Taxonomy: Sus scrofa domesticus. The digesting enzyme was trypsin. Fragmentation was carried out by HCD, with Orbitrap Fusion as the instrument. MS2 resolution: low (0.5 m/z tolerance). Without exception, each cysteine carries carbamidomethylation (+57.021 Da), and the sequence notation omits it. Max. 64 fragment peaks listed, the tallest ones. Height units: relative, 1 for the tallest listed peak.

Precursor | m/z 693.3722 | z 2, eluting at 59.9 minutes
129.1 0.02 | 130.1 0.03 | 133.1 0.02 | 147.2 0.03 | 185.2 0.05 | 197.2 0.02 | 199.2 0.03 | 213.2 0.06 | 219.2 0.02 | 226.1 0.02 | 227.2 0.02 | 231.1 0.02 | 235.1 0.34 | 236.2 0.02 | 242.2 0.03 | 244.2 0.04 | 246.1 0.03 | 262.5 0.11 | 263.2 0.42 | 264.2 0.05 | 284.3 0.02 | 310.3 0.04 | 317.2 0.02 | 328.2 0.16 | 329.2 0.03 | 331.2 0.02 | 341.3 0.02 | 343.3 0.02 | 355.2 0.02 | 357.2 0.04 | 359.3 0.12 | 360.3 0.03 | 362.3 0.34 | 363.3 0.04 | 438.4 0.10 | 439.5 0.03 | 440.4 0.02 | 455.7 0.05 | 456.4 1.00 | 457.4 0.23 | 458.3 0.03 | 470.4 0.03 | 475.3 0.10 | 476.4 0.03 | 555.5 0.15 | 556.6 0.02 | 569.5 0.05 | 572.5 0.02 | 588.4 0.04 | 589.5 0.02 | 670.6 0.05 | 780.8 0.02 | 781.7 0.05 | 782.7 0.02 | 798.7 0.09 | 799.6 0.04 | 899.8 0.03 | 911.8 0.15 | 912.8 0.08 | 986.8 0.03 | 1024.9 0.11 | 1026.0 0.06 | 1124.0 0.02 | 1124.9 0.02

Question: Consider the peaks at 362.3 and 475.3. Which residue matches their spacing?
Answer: Observed difference: 113.0. Matching residue: leucine or isoleucine (L/I). Residue mass: 113.1.

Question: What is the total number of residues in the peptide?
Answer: 12 amino acid residues.

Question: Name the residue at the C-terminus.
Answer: It is lysine (K).

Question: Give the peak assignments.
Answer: 147.2 y1; 235.1 a2; 262.5 y2; 263.2 b2; 359.3 y3; 360.3 y3 iso1; 362.3 b3; 363.3 b3 iso1; 438.4 y4-H2O; 456.4 y4; 475.3 b4; 476.4 b4 iso1; 555.5 y5; 556.6 y5 iso1; 588.4 b5; 589.5 b5 iso1; 670.6 y6; 798.7 y7; 799.6 y7 iso1; 911.8 y8; 912.8 y8 iso1; 1024.9 y9; 1026.0 y9 iso1; 1124.0 y10

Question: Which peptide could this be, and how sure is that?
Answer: {"DFVLLQDVPPDK": 0.99}

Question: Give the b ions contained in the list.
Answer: b2, b3, b4 and b5.

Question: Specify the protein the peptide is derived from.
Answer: Hexosyltransferase (B3GNT3, A0A8D0USZ1), residues 93 to 104.